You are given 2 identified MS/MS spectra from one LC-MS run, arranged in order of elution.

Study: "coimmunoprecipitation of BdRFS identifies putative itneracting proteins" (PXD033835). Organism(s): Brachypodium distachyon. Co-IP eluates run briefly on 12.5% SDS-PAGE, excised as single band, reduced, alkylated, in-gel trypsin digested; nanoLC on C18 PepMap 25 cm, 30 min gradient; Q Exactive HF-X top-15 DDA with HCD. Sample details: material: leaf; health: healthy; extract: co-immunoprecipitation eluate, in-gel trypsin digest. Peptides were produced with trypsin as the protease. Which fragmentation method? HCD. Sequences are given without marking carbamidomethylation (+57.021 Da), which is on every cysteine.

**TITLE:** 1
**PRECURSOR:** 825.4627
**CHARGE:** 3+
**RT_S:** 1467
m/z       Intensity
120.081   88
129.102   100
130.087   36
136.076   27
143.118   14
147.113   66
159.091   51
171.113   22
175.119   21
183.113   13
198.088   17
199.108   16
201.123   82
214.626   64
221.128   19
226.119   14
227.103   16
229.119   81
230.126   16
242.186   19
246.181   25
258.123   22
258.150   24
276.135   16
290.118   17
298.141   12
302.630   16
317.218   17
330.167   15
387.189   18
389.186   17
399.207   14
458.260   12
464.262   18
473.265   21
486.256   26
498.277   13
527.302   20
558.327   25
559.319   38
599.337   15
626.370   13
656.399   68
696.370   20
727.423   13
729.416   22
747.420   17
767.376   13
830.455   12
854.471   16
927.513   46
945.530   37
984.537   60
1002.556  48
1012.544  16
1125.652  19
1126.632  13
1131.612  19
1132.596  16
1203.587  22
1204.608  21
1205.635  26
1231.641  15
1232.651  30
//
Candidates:
1. VETGVIKPGMIVTFGPTGLTTEVK [0.99]
Chemical formula: C112H188N26O34S | Intensity explained: 63% | Order not fixed by the main ion series: V1-E2, P8-M10, V12-F14, P16-T17, G18-E22
Annotated peaks: 120.08 = F immonium; 129.10 = y1-18; 130.09 = y1-17; 143.12 = int. GL-28; 147.11 = y1; 171.11 = int. GL; 199.11 = int. PT; 201.12 = a2; 229.12 = b2; 230.13 = y4-17(2+); 242.19 = int. IK; 246.18 = y2; 330.17 = b3; 387.19 = b4; 399.21 = int. PGMI; 458.26 = y4-18; 464.26 = y9-18(2+); 473.27 = y9(2+); 486.26 = b5; 498.28 = int. PGMIV; 559.32 = y5-18; 599.34 = b6; 727.42 = b7; 729.42 = y7-18; 747.42 = y7; 830.46 = y8-18; 927.51 = y9-18; 945.53 = y9; 984.54 = y10-18; 1002.56 = y10; 1012.54 = b10; 1125.65 = b11; 1131.61 = y11-18; 1132.60 = y11-17; 1232.65 = y12-18

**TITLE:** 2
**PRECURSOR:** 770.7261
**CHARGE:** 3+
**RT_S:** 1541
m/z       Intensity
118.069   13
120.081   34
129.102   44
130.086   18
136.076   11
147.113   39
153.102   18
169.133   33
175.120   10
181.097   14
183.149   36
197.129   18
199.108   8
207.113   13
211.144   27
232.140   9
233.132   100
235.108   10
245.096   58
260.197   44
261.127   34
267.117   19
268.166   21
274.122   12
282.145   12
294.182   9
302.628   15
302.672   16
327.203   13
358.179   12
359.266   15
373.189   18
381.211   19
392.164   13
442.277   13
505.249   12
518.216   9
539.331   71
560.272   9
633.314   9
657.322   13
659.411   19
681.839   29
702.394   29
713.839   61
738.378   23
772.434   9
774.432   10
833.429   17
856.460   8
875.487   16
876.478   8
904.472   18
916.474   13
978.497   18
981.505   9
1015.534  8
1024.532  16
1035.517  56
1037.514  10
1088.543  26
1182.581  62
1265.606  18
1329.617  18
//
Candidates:
1. M(ox)IPTKPM(ox)VVETFAMYPPLGR [0.90]
Chemical formula: C105H168N24O28S3 | Intensity explained: 32% | Order not fixed by the main ion series: M1-I2, T4-F12, P17-L18
Annotated peaks: 120.08 = F immonium; 136.08 = Y immonium; 175.12 = y1; 197.13 = b2-64; 232.14 = y2; 233.13 = a2; 261.13 = b2; 268.17 = int. PLG; 294.18 = b3-64; 327.20 = int. PTK; 358.18 = b3; 373.19 = int. KPM(ox); 392.16 = int. MYP; 442.28 = y4; 539.33 = y5; 702.39 = y6; 833.43 = y7; 904.47 = y8